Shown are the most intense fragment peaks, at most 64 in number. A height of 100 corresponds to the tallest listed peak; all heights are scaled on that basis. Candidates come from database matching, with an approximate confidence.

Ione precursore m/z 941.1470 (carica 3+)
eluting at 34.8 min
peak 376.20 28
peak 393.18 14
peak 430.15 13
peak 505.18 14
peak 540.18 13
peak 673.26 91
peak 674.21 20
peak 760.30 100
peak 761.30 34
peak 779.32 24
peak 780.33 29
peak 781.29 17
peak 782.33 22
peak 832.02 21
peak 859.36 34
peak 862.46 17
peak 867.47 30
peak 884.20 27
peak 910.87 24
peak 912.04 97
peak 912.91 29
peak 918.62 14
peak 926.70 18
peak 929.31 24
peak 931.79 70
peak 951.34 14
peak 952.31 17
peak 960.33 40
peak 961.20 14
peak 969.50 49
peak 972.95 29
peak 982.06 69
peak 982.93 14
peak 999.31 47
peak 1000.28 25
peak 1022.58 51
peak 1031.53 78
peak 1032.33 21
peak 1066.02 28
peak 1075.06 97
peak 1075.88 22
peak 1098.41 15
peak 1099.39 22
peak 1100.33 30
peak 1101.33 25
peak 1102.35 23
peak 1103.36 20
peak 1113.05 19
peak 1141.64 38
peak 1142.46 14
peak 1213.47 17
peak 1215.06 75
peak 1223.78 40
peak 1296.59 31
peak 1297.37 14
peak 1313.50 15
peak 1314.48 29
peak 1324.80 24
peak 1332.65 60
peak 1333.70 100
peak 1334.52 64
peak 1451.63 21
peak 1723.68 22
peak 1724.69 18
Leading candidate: [TMT6plex]-YFGGTEDRLSC[Carbamidomethyl]FAQTVSPAEK[TMT6plex] (99%)
Mods: a TMT 6/10/11-plex tag on the N-terminus, carbamidomethylation on C11 and a TMT 6/10/11-plex tag on K21 | Explained intensity: 60% | Bonds covered: 13 of 20 | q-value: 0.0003 | From protein: Fascin (FSCN1, Q16658) | Residues the ladder does not order: G4-E6, R8-F12, P18-A19
Labelled peaks:
m/z 376.20: y1+
m/z 505.18: y2+
m/z 673.26: y4+
m/z 760.30: y5+
m/z 859.36: y6+
m/z 430.15: y6++
m/z 960.33: y7+
m/z 912.04: y14++
m/z 969.50: y15++
m/z 1113.05: y18++
m/z 1141.64: y19++
m/z 1215.06: y20++
m/z 393.18: b1+
m/z 540.18: b2+
m/z 884.20: b6+
m/z 999.31: b7+
m/z 832.02: b12++
m/z 867.47: b13++
m/z 931.79: b14++
m/z 982.06: b15++
m/z 1031.53: b16++
m/z 1075.06: b17++
m/z 1223.78: b20++
m/z 972.95: b15-H2O++
m/z 1022.58: b16-H2O++
m/z 1066.02: b17-H2O++
m/z 674.21: y4+ isotope
m/z 761.30: y5+ isotope
m/z 961.20: y7+ isotope
m/z 1000.28: b7+ isotope

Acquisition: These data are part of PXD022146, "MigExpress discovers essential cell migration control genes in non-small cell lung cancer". Sample source (organism): Homo sapiens. The sample: material: cultured cells (cell lysate); medium: RPMI with 10% FBS. Digestion: trypsin. Run on Orbitrap Fusion Lumos, fragmented with CID. MS2 resolution: low (0.5 m/z tolerance).